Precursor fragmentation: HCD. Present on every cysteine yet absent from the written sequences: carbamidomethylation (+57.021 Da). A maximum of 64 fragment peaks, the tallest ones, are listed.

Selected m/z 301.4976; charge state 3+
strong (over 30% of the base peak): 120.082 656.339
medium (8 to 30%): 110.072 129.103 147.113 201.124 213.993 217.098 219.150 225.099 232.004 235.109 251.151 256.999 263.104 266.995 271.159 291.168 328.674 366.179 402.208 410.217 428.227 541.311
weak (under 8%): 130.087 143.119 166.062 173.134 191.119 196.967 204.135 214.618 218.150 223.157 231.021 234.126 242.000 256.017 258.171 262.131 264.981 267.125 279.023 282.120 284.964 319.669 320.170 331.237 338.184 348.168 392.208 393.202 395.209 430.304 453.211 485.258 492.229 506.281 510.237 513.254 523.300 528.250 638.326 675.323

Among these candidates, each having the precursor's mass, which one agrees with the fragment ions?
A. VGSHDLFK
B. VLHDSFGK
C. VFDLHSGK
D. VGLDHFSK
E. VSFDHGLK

C. Matching b and y ions: 3 for A, 3 for B, 10 for C, 2 for D and 2 for E.

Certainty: high
Assignments:
110.072: immonium H
120.082: immonium F
129.103: y1-H2O
130.087: y1-NH3
147.113: y1
204.135: y2
214.618: y4²⁺
219.150: a2
223.157: internal LH-CO
225.099: internal HS
235.109: internal FD-CO
251.151: internal LH
263.104: internal FD
271.159: y5²⁺
282.120: internal HSG
291.168: y3
319.669: y6-H2O²⁺
328.674: y6²⁺
338.184: internal LHS
366.179: internal DLH
393.202: y7-H2O²⁺
395.209: internal LHSG
402.208: y7²⁺
410.217: y4-H2O
428.227: y4
453.211: internal DLHS
523.300: y5-H2O
541.311: y5
638.326: y6-H2O
656.339: y6